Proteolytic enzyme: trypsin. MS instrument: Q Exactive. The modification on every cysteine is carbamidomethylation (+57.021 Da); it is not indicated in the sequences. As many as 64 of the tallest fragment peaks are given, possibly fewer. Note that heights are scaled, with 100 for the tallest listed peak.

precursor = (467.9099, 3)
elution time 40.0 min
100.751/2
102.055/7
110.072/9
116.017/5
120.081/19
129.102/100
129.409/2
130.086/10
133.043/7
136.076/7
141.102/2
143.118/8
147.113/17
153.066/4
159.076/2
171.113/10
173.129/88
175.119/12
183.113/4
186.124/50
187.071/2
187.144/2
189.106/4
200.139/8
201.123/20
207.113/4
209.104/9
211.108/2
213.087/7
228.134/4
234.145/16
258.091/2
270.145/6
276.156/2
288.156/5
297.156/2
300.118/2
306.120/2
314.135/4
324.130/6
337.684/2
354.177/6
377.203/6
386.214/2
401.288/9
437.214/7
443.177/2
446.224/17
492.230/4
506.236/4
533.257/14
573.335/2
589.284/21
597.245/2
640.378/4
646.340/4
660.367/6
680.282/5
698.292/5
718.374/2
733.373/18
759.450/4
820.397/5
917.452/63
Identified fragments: 102.055 [immonium E] | 133.043 [immonium C(cam)] | 143.118 [a2] | 171.113 [b2] | 175.119 [y1] | 401.288 [y3] | 573.335 [y5] | 660.367 [y6] | 820.397 [y7] | 917.452 [y8]
First choice: LGEGKPCSGDIIR
Reliability: 0.99
Close rivals: none
Chemical formula: C58H100N18O20S | Monoisotopic mass: 1400.7082 Da | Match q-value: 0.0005 | Precursor neutral mass: 1400.708 Da | Residues whose order the peaks leave open: L1-G2, E3-K5, G9-D10